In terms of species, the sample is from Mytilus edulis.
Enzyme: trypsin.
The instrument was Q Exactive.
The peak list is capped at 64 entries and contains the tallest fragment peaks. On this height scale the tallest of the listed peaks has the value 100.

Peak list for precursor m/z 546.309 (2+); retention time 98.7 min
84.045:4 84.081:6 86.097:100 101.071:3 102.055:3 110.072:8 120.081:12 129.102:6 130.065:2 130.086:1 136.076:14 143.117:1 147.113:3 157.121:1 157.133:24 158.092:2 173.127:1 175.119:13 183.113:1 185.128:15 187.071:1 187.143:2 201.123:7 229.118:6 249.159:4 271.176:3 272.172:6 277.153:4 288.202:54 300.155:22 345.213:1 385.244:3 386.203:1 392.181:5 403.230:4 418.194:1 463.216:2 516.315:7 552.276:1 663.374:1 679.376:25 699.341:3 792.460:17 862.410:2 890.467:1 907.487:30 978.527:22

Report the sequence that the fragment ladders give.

Since the precursor at m/z 546.309 has charge 2+, its neutral mass is 1090.603 Da.

From a start of water plus a proton (19.018), the y ions read from the C-terminal end:
y1 175.119: +156.101 = R
y2 288.202: +113.083 = L/I
y3 403.230: +115.028 = D
y4 516.315: +113.085 = L/I
y5 679.376: +163.061 = Y
y6 792.460: +113.084 = L/I
y7 907.487: +115.027 = D
y8 978.527: +71.040 = A
Spacing between the final y ion and MH+: 113.08 = L/I

From a start of one proton (1.007), the b ions read from the N-terminal end:
b2 185.128: +184.121 = a gap that fits A + L/I (order open)
b3 300.155: +115.027 = D

The matching peptide is IADLYIDLR; 1090.602 Da is its calculated mass. Telling L from I takes more than these masses.

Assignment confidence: 0.99
Ions assigned: immonium L/I 86.097; immonium Y 136.076; a2+ 157.133; y1-NH3+ 158.092; y1+ 175.119; b2+ 185.128; internal AD 187.071; internal DL-CO 201.123; internal DL 229.118; internal LY-CO 249.159; y2-NH3+ 271.176; internal LY 277.153; y2+ 288.202; b3+ 300.155; y3-NH3+ 386.203; internal DLY 392.181; y3+ 403.230; internal ADLY 463.216; y4+ 516.315; y5+ 679.376; y6+ 792.460; y7-NH3+ 890.467; y7+ 907.487; y8+ 978.527